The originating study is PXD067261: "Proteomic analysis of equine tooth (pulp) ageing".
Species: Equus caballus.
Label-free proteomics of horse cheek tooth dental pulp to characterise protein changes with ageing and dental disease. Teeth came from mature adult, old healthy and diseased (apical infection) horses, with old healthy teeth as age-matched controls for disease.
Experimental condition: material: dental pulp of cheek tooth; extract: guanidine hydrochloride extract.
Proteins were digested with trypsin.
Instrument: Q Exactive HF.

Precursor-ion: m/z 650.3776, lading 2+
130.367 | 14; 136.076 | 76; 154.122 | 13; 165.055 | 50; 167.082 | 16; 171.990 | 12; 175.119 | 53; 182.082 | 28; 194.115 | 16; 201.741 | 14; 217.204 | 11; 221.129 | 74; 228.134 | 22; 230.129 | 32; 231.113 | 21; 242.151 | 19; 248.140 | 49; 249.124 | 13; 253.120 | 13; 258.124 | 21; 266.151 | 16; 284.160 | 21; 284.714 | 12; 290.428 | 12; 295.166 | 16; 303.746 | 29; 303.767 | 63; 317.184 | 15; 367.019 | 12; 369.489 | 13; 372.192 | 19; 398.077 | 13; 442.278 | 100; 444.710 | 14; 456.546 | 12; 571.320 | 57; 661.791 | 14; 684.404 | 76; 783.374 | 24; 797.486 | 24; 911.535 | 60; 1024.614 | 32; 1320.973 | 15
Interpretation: QFLNLLEPLGR
Reliability: 0.99
Modifications: none; Chemical formula: C60H98N16O16; Mass error: +4.6 ppm; Share of listed intensity explained: 40%; Cleavages seen: 7 of 10; Protein match: Spectrin beta chain (SPTB, A0A3Q2HTV6); Measured neutral mass: 1298.741 Da; Stretches of unproven order: Q1-F2, P8-G10
Ion assignments:
175.12	y1
248.14	a2
258.12	b2-H2O
372.19	b3-NH3
442.28	y4
571.32	y5
684.40	y6
797.49	y7
911.54	y8
1024.61	y9